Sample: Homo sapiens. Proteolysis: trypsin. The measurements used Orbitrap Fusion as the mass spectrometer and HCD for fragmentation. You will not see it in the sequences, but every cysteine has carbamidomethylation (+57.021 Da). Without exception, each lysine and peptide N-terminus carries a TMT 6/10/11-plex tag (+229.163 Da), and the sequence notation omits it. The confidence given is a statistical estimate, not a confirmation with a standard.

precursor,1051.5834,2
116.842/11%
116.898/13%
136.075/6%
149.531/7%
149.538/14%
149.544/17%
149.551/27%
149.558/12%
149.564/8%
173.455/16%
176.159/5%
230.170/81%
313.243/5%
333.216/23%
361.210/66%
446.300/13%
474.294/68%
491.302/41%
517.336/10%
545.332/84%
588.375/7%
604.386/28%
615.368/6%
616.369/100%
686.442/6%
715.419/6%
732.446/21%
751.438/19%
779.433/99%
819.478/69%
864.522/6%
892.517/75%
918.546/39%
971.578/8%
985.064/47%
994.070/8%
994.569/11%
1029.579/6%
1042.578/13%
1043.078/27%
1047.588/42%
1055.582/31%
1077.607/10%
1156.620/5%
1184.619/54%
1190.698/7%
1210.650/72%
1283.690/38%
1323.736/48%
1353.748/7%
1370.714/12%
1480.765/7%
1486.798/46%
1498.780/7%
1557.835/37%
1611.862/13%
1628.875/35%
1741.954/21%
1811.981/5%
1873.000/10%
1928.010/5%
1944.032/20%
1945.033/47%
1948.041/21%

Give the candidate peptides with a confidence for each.
MLAAYLYEVSQLKD
Chance of being right: 99%
Close rivals: none

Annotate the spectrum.
Imm-Y 136.075, intact tag 230.170, a1 333.216, b1 361.210, a2 446.300, b2 474.294, y2 491.302, a3 517.336, b3 545.332, a4 588.375, y3 604.386, b4 616.369, SQLK internal 686.442, y4-NH3 715.419, y4 732.446, a5 751.438, b5 779.433, y5 819.478, a6 864.522, b6 892.517, y6 918.546, b13 2+ 985.064, y7-H2O 1029.579, precursor-H2O 2+ 1042.578, precursor-NH3 2+ 1043.078, y7 1047.588, b7 1055.582, a8 1156.620, b8 1184.619, y8 1210.650, b9 1283.690, y9 1323.736, b10 1370.714, b11-H2O 1480.765, y10 1486.798, b11 1498.780, y11 1557.835, b12 1611.862, y12 1628.875, y13 1741.954